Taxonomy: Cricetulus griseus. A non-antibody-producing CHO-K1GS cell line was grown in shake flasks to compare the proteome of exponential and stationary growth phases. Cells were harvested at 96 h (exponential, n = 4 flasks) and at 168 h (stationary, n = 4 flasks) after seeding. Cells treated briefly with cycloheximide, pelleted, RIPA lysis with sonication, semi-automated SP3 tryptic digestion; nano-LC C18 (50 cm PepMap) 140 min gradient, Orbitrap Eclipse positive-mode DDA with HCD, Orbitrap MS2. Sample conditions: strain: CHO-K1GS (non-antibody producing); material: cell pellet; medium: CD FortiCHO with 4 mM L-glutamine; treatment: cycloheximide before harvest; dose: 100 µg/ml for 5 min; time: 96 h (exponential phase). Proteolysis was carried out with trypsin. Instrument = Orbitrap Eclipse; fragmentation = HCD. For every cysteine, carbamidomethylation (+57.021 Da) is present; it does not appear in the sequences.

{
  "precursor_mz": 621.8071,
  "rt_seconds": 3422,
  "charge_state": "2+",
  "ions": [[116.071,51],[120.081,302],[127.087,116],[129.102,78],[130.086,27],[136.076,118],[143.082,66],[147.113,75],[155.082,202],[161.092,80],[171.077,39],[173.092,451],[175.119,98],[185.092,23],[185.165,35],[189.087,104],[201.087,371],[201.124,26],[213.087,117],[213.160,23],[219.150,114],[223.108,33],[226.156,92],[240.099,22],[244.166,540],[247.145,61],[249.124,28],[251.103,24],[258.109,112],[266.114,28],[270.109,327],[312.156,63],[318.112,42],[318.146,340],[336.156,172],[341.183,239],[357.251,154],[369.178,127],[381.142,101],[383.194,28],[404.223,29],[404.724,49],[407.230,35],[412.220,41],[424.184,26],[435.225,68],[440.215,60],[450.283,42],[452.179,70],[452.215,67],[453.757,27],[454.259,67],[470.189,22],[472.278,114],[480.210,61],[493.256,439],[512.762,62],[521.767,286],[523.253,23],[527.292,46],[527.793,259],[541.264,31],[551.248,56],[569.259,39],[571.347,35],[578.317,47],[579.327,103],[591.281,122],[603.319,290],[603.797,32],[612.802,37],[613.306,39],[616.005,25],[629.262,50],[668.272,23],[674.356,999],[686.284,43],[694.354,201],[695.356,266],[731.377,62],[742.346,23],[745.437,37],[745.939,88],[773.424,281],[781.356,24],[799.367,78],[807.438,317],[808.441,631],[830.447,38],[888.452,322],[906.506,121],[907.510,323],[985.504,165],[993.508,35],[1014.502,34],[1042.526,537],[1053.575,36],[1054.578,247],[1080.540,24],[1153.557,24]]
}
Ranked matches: {"AEGPDVAMDLPK": 0.99}
Mods: none; Elemental formula: C53H87N13O19S; Monoisotopic mass: 1241.5962 Da; Explained intensity: 53%; Bonds covered: 10 of 11; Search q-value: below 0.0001; Neutral mass: 1241.600 Da
Fragment ions: y1 (147.11), y2 (244.17), y3 (357.25), y4 (472.28), y5 (603.32), y6 (674.36), y7 (773.42), y8 (888.45), y9 (985.50), y9^2+ (493.26), y10 (1042.53), y10^2+ (521.77), b2 (201.09), b3 (258.11), b5 (470.19), b6 (569.26), y1-18 (129.10), y1-17 (130.09), y2-18 (226.16), y10-18^2+ (512.76), y11-18 (1153.56), b3-18 (240.10), b5-18 (452.18), b6-18 (551.25), a2 (173.09), a6 (541.26), precursor-18^2+ (612.80), internal GP-28 (127.09), internal GP (155.08), internal PD-28 (185.09), internal PD (213.09), internal GPD (270.11), internal PDV (312.16), internal AMD (318.11), internal GPDV (369.18), internal PDVA (383.19), internal PDVAMD (629.26), precursor-18^2+ isotope (613.31)
Likely interfering peptide: STFVLDEFKR, 2+, precursor 621.33. Ions: y1 (175.12), b2 (189.09), b3 (336.16), b4 (435.23), y3 (450.28), y4 (579.33), y5 (694.35), y6 (807.44), y7 (906.51), y8 (1053.58)